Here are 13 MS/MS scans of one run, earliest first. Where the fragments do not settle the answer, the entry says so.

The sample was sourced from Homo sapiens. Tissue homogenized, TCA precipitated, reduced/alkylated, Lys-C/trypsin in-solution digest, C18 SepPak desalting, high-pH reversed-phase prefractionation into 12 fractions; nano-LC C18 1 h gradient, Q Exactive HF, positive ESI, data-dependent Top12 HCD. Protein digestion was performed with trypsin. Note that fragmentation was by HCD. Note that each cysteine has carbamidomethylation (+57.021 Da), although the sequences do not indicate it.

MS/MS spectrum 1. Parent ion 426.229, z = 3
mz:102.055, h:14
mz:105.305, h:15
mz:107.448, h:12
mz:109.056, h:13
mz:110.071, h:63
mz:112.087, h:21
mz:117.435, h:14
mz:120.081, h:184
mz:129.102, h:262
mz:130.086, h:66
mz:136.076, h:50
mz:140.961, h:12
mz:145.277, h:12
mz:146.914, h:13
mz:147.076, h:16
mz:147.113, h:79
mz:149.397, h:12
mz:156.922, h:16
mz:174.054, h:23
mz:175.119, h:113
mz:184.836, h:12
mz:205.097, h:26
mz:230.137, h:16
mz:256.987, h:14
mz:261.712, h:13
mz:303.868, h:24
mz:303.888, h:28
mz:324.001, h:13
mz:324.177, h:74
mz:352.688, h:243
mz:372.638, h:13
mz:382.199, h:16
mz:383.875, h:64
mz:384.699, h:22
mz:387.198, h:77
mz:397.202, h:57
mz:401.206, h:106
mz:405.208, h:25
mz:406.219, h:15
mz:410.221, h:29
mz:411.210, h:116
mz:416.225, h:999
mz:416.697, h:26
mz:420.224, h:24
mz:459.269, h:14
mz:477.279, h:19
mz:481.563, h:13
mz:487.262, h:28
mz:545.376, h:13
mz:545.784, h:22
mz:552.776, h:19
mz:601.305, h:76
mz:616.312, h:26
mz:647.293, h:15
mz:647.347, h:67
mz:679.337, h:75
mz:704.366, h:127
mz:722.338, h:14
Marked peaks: none made
Proposed peptide: unidentified

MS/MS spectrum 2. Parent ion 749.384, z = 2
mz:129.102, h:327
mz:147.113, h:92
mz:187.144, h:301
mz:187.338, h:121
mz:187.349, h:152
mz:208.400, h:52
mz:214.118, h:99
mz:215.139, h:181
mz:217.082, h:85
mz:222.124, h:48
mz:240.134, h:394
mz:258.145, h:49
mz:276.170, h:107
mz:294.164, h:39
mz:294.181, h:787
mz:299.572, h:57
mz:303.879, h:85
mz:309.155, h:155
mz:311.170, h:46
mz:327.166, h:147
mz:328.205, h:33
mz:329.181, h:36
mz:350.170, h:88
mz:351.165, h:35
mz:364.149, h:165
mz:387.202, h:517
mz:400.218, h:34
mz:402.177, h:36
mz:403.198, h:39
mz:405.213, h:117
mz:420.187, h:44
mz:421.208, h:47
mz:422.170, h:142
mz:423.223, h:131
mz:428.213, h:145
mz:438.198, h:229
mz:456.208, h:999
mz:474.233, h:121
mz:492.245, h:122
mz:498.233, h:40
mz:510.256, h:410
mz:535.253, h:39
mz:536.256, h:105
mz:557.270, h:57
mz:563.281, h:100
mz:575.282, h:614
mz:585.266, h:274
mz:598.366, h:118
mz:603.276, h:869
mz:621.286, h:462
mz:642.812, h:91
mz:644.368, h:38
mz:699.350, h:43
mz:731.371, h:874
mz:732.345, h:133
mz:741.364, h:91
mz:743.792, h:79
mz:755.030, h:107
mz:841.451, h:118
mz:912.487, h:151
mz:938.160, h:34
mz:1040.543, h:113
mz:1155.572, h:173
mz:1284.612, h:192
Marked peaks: none made
Proposed peptide: not identified

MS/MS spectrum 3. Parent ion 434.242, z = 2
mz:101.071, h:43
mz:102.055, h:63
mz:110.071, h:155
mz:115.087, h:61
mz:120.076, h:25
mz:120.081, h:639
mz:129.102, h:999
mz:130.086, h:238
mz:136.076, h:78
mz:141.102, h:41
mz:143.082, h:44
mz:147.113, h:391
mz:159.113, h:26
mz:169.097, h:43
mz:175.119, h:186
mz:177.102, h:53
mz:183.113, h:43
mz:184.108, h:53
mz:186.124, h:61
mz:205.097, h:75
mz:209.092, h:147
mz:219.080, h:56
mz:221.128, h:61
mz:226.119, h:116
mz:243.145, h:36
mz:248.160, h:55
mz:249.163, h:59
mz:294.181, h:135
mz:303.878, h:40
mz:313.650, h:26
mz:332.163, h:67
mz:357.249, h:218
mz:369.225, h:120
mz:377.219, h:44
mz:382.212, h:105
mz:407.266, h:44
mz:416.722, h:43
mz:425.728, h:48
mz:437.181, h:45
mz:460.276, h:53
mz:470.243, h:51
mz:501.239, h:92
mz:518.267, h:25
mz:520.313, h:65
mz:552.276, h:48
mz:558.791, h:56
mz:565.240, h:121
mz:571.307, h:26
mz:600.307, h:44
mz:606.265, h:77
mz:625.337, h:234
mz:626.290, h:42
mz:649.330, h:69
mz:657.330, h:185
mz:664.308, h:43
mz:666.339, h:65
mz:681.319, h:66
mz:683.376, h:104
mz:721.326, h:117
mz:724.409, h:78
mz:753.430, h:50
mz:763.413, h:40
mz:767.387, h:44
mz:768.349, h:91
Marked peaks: y1 147.113; y2 294.181; y3 407.266; y5 625.337; y6 753.430; y6++ 377.219; b2 243.145; y1-H2O 129.102; y1-NH3 130.086; b2-NH3 226.119; p-NH3++ 425.728; SML internal 332.163; immonium F 120.081
Proposed peptide: NKSMLFK (prob. 0.70)

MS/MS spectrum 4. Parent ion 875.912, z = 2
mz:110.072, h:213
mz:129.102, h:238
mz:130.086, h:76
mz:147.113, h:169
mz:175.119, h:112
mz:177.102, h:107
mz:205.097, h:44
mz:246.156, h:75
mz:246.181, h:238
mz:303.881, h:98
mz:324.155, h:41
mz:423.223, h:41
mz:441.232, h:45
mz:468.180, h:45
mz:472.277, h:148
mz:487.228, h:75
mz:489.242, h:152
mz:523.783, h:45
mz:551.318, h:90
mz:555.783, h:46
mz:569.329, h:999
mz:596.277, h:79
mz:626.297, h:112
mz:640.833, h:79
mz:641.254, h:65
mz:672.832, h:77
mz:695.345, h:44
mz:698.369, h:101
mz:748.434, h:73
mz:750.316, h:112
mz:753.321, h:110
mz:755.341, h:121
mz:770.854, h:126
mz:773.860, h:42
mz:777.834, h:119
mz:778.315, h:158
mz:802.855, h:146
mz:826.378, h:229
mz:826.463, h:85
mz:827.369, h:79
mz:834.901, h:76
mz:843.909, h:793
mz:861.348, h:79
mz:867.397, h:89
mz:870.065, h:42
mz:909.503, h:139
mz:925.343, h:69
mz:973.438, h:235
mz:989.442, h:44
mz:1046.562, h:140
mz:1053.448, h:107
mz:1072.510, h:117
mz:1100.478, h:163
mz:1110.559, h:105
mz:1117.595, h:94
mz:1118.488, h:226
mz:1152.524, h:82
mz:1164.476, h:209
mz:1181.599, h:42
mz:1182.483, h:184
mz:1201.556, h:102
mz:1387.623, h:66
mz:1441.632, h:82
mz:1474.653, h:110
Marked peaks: y1 147.113; y2 246.181; y4 472.277; y5 569.329; y6 698.369; y7 826.463; y9 1110.559; y9++ 555.783; y10 1181.599; y11++ 672.832; y13++ 773.860; b2 205.097; b6 641.254; b7 778.315; b8 925.343; b9 1053.448; b10 1182.483; b13++ 753.321; b14++ 802.855; y1-H2O 129.102; y1-NH3 130.086; y5-H2O 551.318; y8-CH4SO 909.503; y9-CH4SO 1046.562; y9-CH4SO++ 523.783; y10-CH4SO 1117.595; y11-CH4SO++ 640.833; b8-CH4SO 861.348; b9-CH4SO 989.442; b10-CH4SO 1118.488; b10-H2O 1164.476; b13-CH4SO 1441.632; a2 177.102; a7 750.316; p-CH4SO++ 843.909; p-NH3++ 867.397; EPP internal 324.155; PPEV internal 423.223; immonium H 110.072
Proposed peptide: GFSDYAHM(ox)KEPPEVK (prob. 0.99)

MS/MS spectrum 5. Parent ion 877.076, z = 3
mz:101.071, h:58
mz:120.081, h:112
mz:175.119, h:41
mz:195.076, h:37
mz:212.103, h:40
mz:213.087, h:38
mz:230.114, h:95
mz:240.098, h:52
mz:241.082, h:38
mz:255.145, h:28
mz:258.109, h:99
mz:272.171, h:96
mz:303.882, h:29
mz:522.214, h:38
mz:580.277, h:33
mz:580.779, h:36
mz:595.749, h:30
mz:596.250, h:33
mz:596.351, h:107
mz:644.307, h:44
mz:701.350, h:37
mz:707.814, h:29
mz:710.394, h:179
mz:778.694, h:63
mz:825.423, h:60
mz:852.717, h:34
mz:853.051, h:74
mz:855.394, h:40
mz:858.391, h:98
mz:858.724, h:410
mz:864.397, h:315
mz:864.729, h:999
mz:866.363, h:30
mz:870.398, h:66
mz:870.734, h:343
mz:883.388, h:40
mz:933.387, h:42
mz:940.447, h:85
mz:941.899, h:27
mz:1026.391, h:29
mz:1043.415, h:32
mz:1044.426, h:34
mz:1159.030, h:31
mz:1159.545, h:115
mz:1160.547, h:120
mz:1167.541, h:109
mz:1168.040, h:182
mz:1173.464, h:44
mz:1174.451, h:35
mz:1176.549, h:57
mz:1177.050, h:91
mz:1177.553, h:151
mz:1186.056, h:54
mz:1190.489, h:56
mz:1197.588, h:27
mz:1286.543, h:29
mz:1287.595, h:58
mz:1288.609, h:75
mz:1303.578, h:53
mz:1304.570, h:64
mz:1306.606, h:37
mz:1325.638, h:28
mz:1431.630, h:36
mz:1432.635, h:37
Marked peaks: none made
Proposed peptide: not identified

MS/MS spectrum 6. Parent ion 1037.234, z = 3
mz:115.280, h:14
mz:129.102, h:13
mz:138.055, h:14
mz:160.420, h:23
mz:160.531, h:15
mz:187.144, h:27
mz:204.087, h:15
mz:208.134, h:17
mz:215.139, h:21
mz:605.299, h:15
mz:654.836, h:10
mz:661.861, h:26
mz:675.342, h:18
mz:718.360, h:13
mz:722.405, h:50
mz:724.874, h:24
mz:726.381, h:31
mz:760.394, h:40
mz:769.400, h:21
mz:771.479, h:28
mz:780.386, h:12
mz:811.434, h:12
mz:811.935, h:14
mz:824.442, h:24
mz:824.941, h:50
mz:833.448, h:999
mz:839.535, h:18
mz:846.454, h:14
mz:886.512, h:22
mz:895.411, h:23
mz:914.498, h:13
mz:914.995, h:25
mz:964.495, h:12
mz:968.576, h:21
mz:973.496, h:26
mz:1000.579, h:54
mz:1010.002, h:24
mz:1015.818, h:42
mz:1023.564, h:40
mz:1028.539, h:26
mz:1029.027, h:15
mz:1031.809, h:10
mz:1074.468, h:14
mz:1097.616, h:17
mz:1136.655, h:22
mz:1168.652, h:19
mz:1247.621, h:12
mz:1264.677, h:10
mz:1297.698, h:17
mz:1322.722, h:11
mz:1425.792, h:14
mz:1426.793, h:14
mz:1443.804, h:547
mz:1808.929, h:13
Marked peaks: none made
Proposed peptide: no confident match

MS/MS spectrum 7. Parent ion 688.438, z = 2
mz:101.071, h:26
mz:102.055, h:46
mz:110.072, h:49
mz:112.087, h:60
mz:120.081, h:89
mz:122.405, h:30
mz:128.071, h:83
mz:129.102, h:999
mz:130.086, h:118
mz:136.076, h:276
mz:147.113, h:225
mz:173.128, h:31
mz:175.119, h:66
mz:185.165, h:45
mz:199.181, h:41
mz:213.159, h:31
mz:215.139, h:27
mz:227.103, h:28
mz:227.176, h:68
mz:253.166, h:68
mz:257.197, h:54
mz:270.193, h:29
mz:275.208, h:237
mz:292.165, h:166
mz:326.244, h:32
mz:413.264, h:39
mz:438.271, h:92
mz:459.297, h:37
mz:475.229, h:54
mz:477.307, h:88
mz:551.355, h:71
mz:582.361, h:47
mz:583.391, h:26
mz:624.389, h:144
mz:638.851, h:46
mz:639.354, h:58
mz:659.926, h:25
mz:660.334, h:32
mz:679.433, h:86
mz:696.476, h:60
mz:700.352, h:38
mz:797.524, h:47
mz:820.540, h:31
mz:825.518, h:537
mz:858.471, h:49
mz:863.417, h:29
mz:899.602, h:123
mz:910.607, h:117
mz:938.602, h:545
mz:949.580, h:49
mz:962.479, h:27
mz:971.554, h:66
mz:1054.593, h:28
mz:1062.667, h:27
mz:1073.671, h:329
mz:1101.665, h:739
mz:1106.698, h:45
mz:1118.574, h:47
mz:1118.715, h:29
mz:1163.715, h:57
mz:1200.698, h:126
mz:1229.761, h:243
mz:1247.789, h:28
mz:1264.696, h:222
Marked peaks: y1 175.119; y6 820.540; y7 949.580; y8 1062.667; y9 1163.715; y9++ 582.361; b2 213.159; y2-H2O 270.193; a2 185.165; p-H2O++ 679.433; immonium E 102.055; immonium R-NH3 112.087; immonium Y 136.076
Proposed peptide: VLTLELYKKLR (prob. 0.70)

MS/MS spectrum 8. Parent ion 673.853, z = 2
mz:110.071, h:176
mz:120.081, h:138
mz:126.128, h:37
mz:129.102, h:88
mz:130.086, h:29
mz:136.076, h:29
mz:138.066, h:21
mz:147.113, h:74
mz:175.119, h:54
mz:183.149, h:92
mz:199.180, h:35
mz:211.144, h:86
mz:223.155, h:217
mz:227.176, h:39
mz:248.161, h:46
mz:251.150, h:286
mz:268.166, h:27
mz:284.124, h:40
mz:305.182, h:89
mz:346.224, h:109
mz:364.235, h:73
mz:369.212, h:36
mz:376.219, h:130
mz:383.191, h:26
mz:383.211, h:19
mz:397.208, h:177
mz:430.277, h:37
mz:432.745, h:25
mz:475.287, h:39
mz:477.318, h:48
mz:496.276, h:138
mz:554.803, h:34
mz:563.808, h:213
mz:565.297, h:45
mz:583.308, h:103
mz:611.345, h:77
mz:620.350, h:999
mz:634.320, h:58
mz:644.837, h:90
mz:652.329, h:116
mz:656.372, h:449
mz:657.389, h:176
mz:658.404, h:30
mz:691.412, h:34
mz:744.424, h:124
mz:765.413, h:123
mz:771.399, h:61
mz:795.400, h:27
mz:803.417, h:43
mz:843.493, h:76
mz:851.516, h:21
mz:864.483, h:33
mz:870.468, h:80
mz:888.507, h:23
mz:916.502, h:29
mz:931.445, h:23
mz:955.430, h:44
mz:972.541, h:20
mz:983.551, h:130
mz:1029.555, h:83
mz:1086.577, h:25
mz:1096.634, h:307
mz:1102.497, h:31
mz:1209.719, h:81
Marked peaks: none made
Proposed peptide: unknown
A peptide near this m/z would explain some peaks: HLLLVDPEGVVR [z=2] - y1 175.119; b2 251.150; b3 364.235; y4 430.277; b4 477.318; y6 656.372; b6 691.412; y7 771.399; y8 870.468; y9 983.551; y10 1096.634; y11 1209.719

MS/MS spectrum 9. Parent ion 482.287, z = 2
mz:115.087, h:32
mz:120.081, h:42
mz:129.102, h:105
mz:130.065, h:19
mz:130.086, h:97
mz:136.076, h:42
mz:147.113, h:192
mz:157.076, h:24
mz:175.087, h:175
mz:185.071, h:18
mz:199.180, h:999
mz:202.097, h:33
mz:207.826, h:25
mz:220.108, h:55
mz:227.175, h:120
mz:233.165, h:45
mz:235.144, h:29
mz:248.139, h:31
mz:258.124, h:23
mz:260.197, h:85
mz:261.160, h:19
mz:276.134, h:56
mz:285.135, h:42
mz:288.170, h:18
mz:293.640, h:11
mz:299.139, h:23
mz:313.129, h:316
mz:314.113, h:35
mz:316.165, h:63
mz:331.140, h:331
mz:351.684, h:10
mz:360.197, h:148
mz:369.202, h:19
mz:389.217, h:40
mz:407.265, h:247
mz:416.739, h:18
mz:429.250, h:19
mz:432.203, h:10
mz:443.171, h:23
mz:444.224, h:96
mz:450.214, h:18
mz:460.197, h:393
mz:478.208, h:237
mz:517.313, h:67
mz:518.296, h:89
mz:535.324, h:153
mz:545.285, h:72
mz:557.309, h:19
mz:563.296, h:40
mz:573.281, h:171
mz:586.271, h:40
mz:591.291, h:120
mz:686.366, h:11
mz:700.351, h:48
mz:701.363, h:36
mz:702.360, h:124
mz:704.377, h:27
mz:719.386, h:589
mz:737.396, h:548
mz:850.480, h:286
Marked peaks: none made
Proposed peptide: no peptide assigned

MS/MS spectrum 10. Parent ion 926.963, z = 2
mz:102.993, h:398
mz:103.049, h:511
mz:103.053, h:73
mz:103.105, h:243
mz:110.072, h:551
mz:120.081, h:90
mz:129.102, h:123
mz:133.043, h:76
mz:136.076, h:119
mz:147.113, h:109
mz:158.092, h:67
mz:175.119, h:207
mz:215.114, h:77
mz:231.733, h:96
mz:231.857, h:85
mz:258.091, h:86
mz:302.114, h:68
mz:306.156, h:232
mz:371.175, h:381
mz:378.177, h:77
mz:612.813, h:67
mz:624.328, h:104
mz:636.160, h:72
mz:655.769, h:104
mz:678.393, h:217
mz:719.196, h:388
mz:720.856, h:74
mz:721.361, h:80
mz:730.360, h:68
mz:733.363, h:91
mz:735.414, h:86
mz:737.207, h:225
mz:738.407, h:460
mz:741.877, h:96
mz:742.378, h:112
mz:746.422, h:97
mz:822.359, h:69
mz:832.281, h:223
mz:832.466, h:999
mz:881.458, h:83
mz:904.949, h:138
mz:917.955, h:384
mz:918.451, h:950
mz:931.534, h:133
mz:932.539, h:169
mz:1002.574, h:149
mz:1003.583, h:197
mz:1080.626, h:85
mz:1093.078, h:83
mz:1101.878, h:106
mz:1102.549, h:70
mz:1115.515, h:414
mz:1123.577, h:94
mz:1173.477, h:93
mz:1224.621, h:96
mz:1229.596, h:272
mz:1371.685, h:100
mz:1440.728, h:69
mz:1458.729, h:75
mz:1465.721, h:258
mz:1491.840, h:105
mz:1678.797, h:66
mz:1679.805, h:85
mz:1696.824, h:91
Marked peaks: none made
Proposed peptide: unknown

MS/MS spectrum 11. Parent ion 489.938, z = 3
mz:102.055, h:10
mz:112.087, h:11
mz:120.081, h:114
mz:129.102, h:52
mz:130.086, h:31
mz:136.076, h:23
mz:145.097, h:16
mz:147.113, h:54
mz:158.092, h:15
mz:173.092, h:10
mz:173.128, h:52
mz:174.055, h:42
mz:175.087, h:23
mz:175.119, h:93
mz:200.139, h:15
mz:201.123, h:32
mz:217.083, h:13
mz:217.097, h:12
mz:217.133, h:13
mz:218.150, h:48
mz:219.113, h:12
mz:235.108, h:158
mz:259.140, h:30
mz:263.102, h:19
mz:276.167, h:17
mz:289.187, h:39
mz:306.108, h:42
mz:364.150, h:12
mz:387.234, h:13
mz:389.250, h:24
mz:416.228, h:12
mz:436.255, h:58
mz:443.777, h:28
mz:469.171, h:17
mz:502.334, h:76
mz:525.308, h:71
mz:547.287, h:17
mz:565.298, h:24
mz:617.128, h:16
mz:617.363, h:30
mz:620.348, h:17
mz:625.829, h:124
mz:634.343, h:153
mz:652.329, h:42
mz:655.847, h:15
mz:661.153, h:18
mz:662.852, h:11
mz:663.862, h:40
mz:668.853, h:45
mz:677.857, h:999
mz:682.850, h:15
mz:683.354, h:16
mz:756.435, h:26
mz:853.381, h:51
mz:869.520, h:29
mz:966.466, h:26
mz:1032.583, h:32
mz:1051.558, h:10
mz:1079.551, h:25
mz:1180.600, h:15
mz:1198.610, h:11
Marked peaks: none made
Proposed peptide: unassigned

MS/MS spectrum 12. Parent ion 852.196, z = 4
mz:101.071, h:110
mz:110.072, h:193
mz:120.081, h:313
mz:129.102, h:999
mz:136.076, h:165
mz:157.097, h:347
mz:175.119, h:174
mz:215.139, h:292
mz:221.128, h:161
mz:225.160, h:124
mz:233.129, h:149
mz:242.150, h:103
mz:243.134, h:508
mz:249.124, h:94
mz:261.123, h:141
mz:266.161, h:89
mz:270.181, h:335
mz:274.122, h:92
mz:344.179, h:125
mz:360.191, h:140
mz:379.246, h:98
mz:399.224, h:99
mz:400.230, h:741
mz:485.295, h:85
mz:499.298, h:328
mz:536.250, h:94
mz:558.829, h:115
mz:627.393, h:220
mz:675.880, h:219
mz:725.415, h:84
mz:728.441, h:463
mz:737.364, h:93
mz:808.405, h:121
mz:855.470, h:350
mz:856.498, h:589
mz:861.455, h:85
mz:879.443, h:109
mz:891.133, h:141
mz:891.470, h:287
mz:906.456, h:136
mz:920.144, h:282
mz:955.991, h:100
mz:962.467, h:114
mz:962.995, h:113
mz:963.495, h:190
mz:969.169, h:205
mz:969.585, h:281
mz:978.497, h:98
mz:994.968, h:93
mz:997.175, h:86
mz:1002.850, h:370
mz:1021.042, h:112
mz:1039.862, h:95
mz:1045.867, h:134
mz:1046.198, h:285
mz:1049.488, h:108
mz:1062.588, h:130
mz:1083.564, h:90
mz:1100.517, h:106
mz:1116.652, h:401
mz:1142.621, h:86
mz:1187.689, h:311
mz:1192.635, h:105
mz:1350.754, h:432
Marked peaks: none made
Proposed peptide: no confident match

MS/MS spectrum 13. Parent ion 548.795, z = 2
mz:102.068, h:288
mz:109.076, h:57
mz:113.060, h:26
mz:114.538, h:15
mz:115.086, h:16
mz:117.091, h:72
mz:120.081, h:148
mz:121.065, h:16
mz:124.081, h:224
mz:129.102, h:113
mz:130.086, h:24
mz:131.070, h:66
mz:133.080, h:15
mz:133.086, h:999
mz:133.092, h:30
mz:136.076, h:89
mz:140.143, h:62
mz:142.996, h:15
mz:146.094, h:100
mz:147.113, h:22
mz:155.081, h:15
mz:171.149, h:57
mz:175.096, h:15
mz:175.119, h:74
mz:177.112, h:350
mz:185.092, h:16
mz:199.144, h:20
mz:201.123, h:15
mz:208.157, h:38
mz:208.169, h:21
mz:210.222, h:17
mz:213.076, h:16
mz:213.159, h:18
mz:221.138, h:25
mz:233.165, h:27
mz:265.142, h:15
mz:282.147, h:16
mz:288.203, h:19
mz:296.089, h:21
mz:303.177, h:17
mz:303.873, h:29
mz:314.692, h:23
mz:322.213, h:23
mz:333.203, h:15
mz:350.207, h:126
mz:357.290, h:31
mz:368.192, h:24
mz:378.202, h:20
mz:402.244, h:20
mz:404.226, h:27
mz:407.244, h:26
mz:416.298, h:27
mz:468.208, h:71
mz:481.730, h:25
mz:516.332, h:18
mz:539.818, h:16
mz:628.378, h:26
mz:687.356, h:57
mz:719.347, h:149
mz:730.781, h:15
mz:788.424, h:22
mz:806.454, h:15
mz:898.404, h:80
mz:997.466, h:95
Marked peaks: none made
Proposed peptide: no reliable match